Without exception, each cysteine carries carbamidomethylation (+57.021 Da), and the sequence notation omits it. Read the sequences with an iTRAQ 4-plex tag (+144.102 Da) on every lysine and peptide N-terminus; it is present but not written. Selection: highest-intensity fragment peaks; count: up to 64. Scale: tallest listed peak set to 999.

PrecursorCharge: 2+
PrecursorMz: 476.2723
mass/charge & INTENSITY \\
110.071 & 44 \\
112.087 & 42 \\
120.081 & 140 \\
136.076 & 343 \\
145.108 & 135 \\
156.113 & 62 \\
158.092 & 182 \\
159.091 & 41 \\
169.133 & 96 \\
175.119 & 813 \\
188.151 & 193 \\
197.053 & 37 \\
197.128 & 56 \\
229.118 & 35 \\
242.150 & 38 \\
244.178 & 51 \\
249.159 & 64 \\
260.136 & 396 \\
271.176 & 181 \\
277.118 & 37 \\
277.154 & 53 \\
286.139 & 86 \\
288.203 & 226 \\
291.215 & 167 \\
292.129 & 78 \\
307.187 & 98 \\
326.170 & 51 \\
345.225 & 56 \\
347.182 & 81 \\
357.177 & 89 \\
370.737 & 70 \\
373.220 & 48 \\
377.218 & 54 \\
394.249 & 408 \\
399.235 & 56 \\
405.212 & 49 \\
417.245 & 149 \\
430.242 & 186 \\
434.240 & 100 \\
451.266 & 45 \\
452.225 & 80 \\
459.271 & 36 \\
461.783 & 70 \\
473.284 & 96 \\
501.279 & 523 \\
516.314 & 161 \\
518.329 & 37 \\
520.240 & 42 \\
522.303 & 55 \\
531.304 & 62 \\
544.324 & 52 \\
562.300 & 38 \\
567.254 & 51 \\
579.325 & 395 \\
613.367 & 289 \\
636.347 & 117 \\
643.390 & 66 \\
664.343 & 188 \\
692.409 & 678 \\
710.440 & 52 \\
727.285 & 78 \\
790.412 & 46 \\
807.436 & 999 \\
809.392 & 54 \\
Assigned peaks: 112.087 imm. R-NH3 | 136.076 imm. Y | 145.108 tag ion | 158.092 y1-NH3 | 175.119 y1 | 242.150 int. LGA | 249.159 int. YL-CO | 260.136 b1 | 271.176 y2-NH3 | 277.154 int. YL | 288.203 y2 | 292.129 int. GAY | 345.225 a2 | 373.220 b2 | 405.212 int. LGAY | 430.242 b3 | 434.240 y3-NH3 | 451.266 y3 | 473.284 a4 | 501.279 b4 | 522.303 y4 | 562.300 y5-NH3 | 579.325 y5 | 636.347 a5 | 664.343 b5 | 692.409 y6
Shortlist:
  DLGAYLR (prob. 0.99)
Modified residues: only the fixed ones | Mass error: -0.7 ppm | Share of listed intensity explained: 55% | Backbone bonds with an ion: 6 of 6 | From protein: Ubiquinol-cytochrome c reductase complex assembly factor 2 (Uqcc2, Q9CQY6) | Position in protein: 26-32 | Neutral mass: 950.530 Da

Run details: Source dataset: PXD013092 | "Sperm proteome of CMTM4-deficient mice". The origin of the sample is Mus musculus. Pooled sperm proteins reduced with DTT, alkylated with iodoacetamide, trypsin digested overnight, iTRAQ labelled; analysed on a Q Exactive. Protease for the digest: trypsin. The mass spectrometer was Q Exactive.